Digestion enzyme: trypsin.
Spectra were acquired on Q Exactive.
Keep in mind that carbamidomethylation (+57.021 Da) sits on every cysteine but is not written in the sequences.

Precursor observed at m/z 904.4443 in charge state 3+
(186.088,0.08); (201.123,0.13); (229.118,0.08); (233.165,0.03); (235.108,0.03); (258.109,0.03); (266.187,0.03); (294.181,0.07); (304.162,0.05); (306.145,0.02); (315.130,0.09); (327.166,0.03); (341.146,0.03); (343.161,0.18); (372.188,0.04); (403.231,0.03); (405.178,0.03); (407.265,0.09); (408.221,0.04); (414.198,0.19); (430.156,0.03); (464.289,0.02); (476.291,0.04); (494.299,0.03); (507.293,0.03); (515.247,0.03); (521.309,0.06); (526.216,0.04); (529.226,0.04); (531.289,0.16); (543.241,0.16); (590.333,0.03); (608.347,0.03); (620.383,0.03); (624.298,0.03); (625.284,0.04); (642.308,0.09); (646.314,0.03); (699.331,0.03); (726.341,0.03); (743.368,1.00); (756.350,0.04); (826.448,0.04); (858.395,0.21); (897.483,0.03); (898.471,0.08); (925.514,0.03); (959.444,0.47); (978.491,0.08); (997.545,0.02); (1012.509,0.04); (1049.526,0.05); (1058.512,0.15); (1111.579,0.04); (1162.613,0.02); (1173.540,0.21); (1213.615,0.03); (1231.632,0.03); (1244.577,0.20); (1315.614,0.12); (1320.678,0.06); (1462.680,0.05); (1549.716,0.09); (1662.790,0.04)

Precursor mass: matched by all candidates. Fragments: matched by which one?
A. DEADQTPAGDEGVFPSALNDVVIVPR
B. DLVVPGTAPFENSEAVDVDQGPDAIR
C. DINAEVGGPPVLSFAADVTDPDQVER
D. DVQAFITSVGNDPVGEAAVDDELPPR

C
Number of matched b and y ions: 0 for A, 2 for B, 25 for C and 2 for D.

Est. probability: 99%
Fragment annotation:
* 186.088 = int NA
* 201.123 = a2
* 229.118 = b2
* 235.108 = int SF
* 258.109 = int AAD
* 294.181 = int PPV
* 304.162 = y2
* 306.145 = int SFA
* 315.130 = int NAE
* 341.146 = int PDQ
* 343.161 = b3
* 372.188 = y6²⁺
* 403.231 = y3
* 405.178 = int FAAD
* 407.265 = int PPVL
* 414.198 = b4
* 494.299 = int PPVLS
* 515.247 = a5
* 526.216 = b5-NH3
* 531.289 = y4
* 543.241 = b5
* 624.298 = b6-H2O
* 625.284 = b6-NH3
* 642.308 = b6
* 646.314 = y5
* 699.331 = b7
* 726.341 = y6-NH3
* 743.368 = y6
* 756.350 = b8
* 858.395 = y7
* 959.444 = y8
* 978.491 = y18²⁺
* 1049.526 = b11
* 1058.512 = y9
* 1162.613 = b12
* 1173.540 = y10
* 1231.632 = b13-H2O
* 1244.577 = y11
* 1315.614 = y12
* 1462.680 = y13
* 1549.716 = y14
* 1662.790 = y15